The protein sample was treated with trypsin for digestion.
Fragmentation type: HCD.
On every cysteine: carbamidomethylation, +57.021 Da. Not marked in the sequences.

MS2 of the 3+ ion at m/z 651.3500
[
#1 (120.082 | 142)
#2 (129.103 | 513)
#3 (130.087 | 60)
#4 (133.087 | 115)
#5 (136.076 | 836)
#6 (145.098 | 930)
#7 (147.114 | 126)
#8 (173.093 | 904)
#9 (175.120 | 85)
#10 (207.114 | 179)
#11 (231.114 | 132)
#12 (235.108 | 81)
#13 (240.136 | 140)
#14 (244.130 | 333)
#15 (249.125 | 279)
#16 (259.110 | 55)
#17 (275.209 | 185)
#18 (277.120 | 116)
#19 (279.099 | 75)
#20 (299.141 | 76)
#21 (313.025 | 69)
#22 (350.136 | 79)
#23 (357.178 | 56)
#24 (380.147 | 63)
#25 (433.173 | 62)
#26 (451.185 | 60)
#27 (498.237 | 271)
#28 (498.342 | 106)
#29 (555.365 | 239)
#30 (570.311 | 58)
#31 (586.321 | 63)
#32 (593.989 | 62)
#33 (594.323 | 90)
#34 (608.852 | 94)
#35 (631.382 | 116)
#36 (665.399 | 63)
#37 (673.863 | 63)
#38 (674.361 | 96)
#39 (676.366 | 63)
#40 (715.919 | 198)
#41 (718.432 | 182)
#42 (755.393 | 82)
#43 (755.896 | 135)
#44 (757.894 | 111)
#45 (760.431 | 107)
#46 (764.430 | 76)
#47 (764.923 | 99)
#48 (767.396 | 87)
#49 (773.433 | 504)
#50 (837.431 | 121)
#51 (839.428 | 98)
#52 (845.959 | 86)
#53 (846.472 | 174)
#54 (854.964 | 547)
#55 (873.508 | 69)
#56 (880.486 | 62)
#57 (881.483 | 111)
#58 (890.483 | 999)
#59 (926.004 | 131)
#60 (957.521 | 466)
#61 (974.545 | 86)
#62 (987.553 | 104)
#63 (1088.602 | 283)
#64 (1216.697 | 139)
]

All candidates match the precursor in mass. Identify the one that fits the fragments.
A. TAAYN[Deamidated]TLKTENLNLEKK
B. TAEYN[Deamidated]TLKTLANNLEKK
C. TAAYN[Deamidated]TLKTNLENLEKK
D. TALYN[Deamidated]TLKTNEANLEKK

The answer is C, TAAYN[Deamidated]TLKTNLENLEKK.

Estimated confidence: 99%
Assignments: 147.11: y1, 275.21: y2, 631.38: y5, 760.43: y6, 873.51: y7, 987.55: y8, 1088.60: y9, 1216.70: y10, 608.85: y10^2, 665.40: y11^2, 715.92: y12^2, 773.43: y13^2, 854.96: y14^2, 570.31: y14^3, 890.48: y15^2, 593.99: y15^3, 926.00: y16^2, 173.09: b2, 244.13: b3, 839.43: b15^2, 129.10: y1-H2O, 130.09: y1-NH3, 764.43: y13-H2O^2, 764.92: y13-NH3^2, 845.96: y14-H2O^2, 881.48: y15-H2O^2, 145.10: a2, 207.11: int(AY-CO), 235.11: int(AY), 279.10: int(YN[Deamidated]), 350.14: int(AYN[Deamidated]), 357.18: int(NLE), 380.15: int(YN[Deamidated]T), 451.19: int(AYN[Deamidated]T), 136.08: Y immonium, 594.32: y15^3+i